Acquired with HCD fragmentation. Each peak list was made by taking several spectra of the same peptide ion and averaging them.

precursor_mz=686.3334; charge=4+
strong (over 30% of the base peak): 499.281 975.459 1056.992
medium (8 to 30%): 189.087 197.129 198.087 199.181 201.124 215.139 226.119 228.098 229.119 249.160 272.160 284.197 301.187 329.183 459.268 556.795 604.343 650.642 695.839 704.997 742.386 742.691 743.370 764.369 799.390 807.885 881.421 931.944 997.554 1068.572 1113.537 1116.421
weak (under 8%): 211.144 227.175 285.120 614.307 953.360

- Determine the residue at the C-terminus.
  R = arginine.

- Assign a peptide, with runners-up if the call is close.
  - TSGTGLLYSTFSHYDDVRPGEVGQR	99%

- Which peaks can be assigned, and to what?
  b2+ 189.087 | LL-CO internal 199.181 | EV-CO internal 201.124 | LL internal 227.175 | b3-H2O+ 228.098 | EV internal 229.119 | TGL internal 272.160 | GLL internal 284.197 | GTGL internal 329.183 | y4+ 459.268 | y9++ 499.281 | y10++ 556.795 | y11++ 614.307 | y17+++ 650.642 | y12++ 695.839 | y18+++ 704.997 | y7+ 742.386 | y19+++ 742.691 | y13++ 764.369 | y21+++ 799.390 | y14++ 807.885 | y15++ 881.421 | y16++ 931.944 | y17++ 975.459 | y9+ 997.554 | y18++ 1056.992 | y19++ 1113.537

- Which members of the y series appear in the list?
  y4, y7, y9, y10, y11, y12, y13, y14, y15, y16, y17, y18, y19 and y21.